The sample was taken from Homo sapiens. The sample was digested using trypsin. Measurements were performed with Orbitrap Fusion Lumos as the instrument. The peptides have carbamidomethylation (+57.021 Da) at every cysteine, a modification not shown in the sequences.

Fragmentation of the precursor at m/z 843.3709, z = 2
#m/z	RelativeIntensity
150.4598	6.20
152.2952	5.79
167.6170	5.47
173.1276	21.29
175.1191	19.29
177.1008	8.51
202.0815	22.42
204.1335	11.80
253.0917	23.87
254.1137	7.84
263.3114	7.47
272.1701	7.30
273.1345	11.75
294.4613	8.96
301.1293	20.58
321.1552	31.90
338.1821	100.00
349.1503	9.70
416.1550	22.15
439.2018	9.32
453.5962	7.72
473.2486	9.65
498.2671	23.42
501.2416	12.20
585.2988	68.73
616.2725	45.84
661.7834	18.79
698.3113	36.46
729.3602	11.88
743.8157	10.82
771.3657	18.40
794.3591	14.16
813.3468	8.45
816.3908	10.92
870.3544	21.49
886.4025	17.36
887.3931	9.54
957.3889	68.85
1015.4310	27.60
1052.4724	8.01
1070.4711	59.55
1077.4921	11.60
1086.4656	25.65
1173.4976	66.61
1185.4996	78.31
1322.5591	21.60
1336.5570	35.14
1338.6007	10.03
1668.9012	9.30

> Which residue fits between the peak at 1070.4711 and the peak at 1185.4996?
The match is aspartate (D): gap 115.0285, residue mass 115.0269.

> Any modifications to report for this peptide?
No reportable modification.

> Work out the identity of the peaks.
175.1191 = y1 | 338.1821 = y2 | 698.3113 = y6 | 870.3544 = y8 | 957.3889 = y9 | 1070.4711 = y10 | 1185.4996 = y11 | 1322.5591 = y12 | 661.7834 = y12++ | 501.2416 = b4 | 616.2725 = b5 | 729.3602 = b6 | 816.3908 = b7 | 321.1552 = y2-NH3 | 1052.4724 = y10-H2O | 173.1276 = a2 | 473.2486 = a4 | 253.0917 = int. HD | 273.1345 = int. YH-CO | 301.1293 = int. YH | 416.1550 = int. YHD

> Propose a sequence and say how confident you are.
* SLYHDISGDTSGDYR, probability 99%
Probable second peptide in the scan: SGGFYSAEDADSPPER, charge 2, m/z 842.86; its peaks: 202.0815 = b3 | 349.1503 = b4 | 498.2671 = y4 | 585.2988 = y5 | 771.3657 = y7 | 1015.4310 = y9 | 1086.4656 = y10 | 1173.4976 = y11 | 1336.5570 = y12